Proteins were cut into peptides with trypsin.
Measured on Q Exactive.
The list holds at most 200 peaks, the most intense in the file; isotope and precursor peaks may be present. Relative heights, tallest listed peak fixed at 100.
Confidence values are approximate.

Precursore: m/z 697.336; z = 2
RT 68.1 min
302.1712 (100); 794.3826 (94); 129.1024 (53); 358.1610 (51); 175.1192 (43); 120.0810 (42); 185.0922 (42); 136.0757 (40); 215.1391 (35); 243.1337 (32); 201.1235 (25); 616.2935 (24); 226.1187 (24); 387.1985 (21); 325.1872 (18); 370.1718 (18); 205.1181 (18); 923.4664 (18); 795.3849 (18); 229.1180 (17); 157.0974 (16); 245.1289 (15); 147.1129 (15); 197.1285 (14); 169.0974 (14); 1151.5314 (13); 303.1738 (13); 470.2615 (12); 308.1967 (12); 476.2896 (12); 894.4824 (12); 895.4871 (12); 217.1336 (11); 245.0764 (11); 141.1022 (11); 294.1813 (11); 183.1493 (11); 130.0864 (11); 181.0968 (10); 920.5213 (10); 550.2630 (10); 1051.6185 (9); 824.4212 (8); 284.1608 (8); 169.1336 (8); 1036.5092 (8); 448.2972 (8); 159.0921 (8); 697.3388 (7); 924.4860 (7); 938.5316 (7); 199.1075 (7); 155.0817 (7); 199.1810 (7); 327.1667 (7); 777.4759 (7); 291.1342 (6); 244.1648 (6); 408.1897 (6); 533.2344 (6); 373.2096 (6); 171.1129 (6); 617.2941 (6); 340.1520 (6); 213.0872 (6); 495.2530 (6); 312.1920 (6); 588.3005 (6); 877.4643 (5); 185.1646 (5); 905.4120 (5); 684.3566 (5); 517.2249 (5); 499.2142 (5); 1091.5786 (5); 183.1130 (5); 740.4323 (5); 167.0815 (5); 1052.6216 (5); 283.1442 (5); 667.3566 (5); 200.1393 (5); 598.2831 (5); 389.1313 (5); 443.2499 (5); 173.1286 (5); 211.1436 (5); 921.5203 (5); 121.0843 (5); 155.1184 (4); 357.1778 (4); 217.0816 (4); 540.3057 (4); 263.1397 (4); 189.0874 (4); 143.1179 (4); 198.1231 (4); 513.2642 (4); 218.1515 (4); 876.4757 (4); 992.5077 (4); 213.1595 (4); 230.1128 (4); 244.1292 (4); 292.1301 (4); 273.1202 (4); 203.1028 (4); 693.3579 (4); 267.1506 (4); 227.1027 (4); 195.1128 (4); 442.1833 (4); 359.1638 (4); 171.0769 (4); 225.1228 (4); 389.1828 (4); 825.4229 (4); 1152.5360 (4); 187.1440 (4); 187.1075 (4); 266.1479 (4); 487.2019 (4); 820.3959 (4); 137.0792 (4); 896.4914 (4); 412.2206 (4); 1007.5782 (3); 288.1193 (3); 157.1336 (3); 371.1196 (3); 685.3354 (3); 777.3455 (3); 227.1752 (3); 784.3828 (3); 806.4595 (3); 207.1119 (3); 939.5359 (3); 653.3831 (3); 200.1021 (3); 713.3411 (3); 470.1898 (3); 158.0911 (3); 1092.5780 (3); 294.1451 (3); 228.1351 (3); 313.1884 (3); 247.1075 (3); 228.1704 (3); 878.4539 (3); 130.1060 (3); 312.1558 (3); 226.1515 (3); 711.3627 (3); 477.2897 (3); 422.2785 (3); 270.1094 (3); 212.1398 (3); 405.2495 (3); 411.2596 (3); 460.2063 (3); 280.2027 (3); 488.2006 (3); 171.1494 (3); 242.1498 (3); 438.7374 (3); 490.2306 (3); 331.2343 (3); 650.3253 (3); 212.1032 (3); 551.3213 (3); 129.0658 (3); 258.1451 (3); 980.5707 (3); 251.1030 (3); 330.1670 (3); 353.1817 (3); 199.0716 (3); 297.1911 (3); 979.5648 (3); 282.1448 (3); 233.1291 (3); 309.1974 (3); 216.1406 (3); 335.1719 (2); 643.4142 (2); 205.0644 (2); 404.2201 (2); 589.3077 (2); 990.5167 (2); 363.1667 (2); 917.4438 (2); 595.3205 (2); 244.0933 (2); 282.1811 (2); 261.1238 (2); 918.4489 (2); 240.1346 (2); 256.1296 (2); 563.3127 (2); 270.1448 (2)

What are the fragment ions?
y1 (175.1192); y3 (387.1985); y4 (550.2630); y6 (794.3826); y8 (1036.5092); y9 (1151.5314); b2 (243.1337); b3 (358.1610); y1-NH3 (158.0911); y2-NH3 (273.1202); y3-NH3 (370.1718); y4-NH3 (533.2344); y6-NH3 2+ (389.1828); y7-H2O (905.4120); b2-H2O (225.1228); b3-H2O (340.1520); a2 (215.1391); a3 (330.1670); precursor 2+ (697.3388); PFY internal (408.1897); EDLE internal (487.2019); imm F (120.0810); imm Y (136.0757); imm F 13C (121.0843); imm Y 13C (137.0792); a2 13C (216.1406); b3 13C (359.1638); y6 13C (795.3849); y9 13C (1152.5360)

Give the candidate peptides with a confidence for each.
* LEDLEPFYPDR (very high, 99%)

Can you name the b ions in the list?
b2 and b3.